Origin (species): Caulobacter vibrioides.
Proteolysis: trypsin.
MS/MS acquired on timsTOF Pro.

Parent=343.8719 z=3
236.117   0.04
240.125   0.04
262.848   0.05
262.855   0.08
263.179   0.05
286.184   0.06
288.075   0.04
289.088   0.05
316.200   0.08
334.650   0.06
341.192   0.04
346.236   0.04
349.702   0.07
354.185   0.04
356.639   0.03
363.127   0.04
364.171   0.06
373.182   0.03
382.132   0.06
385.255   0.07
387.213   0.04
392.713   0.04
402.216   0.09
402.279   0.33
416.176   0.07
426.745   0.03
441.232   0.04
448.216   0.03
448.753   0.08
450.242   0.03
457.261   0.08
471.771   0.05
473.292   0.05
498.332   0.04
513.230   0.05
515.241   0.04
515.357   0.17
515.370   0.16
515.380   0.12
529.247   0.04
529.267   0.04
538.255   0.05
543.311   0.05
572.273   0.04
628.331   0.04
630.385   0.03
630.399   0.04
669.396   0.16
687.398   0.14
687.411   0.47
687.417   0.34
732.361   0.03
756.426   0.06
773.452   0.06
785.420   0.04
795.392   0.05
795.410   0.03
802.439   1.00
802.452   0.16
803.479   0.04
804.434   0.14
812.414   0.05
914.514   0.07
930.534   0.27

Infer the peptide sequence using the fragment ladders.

With a charge of 3+, the precursor at m/z 343.8719 amounts to 1028.594 Da as a neutral molecule.

y-ion series, C-terminus onward, starting at 19.018 (water plus a proton):
y? 402.279: +383.261 = a gap, not read here
y? 515.370: +113.091 = L/I
y? 630.399: +115.029 = D
y? 687.417: +57.018 = G
y? 802.439: +115.022 = D
y? 930.534: +128.095 = K
MH+ minus the last y ion: 99.07 = V

b ladder, read from the N-terminal end, beginning with a proton (1.007):
b? 515.241: +514.234 = a gap, not read here
b? 628.331: +113.090 = L/I
The whole peptide (MH+ - H2O) lies 383.26 above the last b ion, matching a gap, not read here

From these steps alone: VKDGDL{383.261}. Leu and Ile weigh the same, so both are written L.

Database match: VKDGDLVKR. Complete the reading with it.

The gap of 383.261 is VKR, calculated 383.264.
The peptide's calculated mass is 1028.598 Da.

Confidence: very strong
Matched peaks: [(802.44, "y7"), (687.42, "y6"), (402.28, "y3"), (930.53, "y8"), (515.37, "y4"), (669.40, "y6-H2O"), (457.26, "y8-NH3²⁺"), (416.18, "internal KDGD"), (385.26, "y3-NH3"), (286.18, "y2-NH3"), (498.33, "y4-NH3"), (515.24, "b5"), (628.33, "b6"), (392.71, "y7-H2O²⁺"), (630.40, "y5"), (785.42, "y7-NH3")]